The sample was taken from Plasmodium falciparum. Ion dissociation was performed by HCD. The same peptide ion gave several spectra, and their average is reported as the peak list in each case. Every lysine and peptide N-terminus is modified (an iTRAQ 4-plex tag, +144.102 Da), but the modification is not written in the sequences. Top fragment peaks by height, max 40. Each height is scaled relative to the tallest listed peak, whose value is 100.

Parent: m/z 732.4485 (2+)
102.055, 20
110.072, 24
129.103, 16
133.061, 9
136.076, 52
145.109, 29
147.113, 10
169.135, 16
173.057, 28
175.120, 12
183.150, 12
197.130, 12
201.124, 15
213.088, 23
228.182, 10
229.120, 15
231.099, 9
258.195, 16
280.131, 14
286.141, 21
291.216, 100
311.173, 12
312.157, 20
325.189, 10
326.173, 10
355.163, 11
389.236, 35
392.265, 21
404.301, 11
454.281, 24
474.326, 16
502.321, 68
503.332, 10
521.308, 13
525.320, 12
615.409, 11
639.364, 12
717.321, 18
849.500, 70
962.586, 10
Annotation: 291.216 = y1, 454.281 = y2, 525.320 = y3, 639.364 = y4, 849.500 = y6, 962.586 = y7, 258.195 = b1, 389.236 = b2, 502.321 = b3, 615.409 = b4, 474.326 = a3, 325.189 = PLN internal, 136.076 = Imm-Y, 145.109 = cleaved tag, 503.332 = b3 isotope
Candidate sequences:
1. LMLIPLNAYK (99%)
Modifications: only the fixed ones | Elemental formula: C64[13C]6H118N14[15N]2O15S | Explained intensity: 55% | Bonds covered: 8 of 9 | Order not fixed by the main ion series: P5-L6